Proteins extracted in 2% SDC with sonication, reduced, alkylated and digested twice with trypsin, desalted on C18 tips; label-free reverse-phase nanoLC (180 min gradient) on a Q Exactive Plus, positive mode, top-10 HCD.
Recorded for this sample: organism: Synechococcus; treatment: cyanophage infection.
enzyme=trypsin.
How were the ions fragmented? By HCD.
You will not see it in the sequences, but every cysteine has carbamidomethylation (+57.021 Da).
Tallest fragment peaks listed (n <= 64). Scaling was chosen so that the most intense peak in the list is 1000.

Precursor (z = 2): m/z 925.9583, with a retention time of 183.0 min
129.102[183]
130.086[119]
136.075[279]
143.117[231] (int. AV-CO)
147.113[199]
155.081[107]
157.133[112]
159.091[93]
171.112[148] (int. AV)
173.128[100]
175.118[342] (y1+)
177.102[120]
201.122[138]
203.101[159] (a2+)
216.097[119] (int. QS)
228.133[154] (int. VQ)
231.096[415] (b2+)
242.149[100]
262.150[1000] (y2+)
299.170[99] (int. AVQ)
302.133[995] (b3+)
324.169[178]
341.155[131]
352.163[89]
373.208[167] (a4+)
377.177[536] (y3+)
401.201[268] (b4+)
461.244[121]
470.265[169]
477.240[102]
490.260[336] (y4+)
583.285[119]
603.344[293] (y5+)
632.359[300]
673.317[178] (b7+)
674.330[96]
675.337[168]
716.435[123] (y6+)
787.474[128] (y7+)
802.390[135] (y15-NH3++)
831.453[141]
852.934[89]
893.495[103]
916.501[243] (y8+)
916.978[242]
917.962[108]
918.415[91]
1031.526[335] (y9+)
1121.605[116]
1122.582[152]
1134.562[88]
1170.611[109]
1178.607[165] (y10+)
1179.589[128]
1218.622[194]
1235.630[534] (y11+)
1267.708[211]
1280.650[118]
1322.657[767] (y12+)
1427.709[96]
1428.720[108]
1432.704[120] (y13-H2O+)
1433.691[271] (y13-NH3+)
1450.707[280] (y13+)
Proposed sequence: TEAVQSGFDEALLLN[Deamidated]SR
Probability correct: 99%
Lower-ranked matches: nothing close
Error: -2.0 ppm
Backbone bonds with an ion: 15 of 16
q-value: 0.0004
Stretches of unproven order: T1-E2